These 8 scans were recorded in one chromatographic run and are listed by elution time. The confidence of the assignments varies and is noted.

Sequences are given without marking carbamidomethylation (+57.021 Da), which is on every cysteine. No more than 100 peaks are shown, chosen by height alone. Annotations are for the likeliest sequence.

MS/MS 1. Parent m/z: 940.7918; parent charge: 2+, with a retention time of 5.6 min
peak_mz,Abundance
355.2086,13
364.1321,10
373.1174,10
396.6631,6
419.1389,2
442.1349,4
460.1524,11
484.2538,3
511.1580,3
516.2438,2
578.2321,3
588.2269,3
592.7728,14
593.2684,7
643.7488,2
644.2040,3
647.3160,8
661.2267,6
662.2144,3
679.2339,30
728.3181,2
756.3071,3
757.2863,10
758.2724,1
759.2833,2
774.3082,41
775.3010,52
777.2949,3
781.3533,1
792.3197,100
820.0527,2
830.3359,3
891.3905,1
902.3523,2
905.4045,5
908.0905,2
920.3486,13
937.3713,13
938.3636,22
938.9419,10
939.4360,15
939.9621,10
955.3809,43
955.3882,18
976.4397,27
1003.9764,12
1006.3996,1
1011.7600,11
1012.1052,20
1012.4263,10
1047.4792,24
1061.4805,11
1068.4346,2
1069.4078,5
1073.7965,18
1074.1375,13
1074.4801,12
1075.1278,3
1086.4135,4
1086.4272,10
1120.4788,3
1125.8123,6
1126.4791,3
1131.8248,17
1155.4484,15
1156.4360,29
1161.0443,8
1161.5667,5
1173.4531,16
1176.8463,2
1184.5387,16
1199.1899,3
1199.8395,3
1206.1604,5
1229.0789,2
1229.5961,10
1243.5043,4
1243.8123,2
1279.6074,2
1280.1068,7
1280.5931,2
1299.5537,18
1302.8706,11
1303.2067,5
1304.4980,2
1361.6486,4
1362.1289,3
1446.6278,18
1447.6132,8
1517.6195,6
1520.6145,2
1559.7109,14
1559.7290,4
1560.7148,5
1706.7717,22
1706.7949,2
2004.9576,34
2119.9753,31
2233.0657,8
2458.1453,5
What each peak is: no ion series assigned
Peptide: no reliable match
Precursor neutral mass: 1879.569 Da

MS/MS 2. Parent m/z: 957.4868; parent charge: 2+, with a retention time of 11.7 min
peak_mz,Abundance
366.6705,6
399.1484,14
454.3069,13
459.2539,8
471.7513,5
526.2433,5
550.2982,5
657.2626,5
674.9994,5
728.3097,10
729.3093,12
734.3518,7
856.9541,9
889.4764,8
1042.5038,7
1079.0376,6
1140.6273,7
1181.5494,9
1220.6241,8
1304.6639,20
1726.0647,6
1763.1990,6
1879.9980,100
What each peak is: no ion series assigned
Peptide: no confident match
Precursor neutral mass: 1912.959 Da

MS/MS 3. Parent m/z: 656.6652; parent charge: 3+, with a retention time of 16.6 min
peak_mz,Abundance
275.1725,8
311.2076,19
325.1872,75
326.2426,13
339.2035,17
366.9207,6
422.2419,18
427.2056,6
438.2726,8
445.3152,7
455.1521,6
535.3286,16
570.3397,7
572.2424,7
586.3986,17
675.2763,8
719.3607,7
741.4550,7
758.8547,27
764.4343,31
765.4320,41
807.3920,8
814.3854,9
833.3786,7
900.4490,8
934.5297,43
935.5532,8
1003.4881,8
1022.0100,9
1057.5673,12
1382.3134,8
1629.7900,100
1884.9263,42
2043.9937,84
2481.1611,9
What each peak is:
y2+	275.1725
y4+	535.3286
y5++	325.1872
Peptide: VLM(ox)DSGIDPIFDNFLQK (about even)
Precursor neutral mass: 1966.974 Da

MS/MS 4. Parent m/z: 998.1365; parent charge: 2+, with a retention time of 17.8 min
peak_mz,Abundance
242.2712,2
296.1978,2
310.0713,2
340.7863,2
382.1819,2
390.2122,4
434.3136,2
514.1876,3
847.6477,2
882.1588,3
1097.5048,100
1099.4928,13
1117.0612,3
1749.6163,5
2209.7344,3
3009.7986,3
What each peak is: no ion series assigned
Peptide: LKVLTLM(ox)PKTSLAILPLK (about even)
Precursor neutral mass: 1994.258 Da

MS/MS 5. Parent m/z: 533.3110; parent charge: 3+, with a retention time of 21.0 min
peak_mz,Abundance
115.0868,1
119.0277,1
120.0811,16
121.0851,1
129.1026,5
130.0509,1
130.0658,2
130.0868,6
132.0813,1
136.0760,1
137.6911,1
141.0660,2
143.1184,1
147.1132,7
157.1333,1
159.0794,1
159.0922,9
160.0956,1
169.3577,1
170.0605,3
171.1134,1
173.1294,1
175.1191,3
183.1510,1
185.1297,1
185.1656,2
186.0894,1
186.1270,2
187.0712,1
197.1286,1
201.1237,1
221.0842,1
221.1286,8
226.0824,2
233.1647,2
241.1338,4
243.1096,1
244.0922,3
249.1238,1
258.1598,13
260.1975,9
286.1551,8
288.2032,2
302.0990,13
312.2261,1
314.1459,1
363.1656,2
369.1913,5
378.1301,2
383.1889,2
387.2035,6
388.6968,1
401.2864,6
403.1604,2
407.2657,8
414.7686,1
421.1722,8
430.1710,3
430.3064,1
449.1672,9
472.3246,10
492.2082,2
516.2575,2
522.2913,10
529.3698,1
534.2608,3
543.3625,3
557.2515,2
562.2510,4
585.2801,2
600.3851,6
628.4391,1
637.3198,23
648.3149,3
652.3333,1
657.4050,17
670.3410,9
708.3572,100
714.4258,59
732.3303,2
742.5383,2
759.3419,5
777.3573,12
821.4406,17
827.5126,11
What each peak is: no ion series assigned
Peptide: unidentified
Precursor neutral mass: 1596.911 Da

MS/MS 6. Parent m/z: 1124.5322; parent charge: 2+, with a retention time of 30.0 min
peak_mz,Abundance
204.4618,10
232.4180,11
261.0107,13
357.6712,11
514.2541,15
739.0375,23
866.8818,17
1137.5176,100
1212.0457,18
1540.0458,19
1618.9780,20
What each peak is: no ion series assigned
Peptide: ELDTIEKFYGWNFNTENK (about even)
Precursor neutral mass: 2247.050 Da

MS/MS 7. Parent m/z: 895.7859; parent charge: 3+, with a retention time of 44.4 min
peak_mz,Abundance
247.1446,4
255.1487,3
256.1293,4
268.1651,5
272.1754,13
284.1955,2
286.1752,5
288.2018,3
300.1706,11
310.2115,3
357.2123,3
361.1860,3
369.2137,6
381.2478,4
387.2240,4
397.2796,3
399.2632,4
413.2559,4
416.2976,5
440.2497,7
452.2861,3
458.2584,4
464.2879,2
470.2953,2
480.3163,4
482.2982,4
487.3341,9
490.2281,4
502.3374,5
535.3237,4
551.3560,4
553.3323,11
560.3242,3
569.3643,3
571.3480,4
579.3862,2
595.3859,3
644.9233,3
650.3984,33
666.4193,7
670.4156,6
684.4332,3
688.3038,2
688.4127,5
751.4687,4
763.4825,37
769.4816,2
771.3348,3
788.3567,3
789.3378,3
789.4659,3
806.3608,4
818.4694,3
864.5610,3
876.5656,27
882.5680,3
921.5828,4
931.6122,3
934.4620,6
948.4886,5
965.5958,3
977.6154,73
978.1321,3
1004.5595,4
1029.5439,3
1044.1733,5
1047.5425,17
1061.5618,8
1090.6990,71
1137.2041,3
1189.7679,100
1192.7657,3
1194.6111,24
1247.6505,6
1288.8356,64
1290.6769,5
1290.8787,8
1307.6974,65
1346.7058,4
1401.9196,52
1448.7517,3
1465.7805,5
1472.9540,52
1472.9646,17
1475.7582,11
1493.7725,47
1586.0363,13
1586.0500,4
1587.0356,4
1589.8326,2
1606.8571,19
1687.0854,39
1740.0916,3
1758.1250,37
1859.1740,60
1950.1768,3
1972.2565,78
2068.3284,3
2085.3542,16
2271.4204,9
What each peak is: no ion series assigned
Peptide: unidentified
Precursor neutral mass: 2684.336 Da

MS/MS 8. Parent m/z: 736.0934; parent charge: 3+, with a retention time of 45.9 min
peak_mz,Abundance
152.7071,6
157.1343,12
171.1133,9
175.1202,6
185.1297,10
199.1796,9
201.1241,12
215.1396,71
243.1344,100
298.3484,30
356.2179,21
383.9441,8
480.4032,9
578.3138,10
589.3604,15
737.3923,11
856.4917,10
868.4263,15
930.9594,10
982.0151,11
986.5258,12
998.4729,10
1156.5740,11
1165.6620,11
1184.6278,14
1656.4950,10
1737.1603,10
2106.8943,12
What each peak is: no ion series assigned
Peptide: not identified
Precursor neutral mass: 2205.258 Da

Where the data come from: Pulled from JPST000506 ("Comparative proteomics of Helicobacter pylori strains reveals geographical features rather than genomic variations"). The sample: organism: Helicobacter pylori. The enzyme used for digestion was trypsin.